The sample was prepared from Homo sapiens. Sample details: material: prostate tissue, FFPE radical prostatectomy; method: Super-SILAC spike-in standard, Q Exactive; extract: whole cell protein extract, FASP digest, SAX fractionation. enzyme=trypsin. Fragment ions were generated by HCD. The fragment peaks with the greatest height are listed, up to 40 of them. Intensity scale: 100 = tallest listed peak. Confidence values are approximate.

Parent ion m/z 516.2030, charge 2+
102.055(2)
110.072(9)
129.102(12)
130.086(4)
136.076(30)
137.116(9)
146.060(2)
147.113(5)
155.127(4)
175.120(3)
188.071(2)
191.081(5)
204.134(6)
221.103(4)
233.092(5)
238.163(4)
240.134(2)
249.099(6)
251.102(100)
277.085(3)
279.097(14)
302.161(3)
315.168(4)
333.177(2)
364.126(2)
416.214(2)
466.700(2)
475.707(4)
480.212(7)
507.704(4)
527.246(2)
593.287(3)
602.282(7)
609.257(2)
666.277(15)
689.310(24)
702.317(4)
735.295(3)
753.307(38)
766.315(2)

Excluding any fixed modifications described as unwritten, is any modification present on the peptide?
Yes, record oxidation on M6.

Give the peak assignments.
147.11 = y1 +K, 204.13 = y2 +G, 333.18 = y3 +E, 480.21 = y4 +M[Oxidation], 609.26 = y5 +E, 666.28 = y6 +G, 753.31 = y7 +S, 279.10 = b2 +DY, 129.10 = y1-H2O, 130.09 = y1-NH3, 315.17 = y3-H2O, 416.21 = y4-CH4SO, 602.28 = y6-CH4SO, 689.31 = y7-CH4SO, 735.30 = y7-H2O, 251.10 = a2, 277.09 = internal EM[Oxidation], 102.06 = Imm-E, 136.08 = Imm-Y

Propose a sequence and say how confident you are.
#1 DYSGEM[Oxidation]EGK: secure, 99%

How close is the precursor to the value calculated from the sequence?
The expected m/z is 516.2029, making the error +0.1 ppm.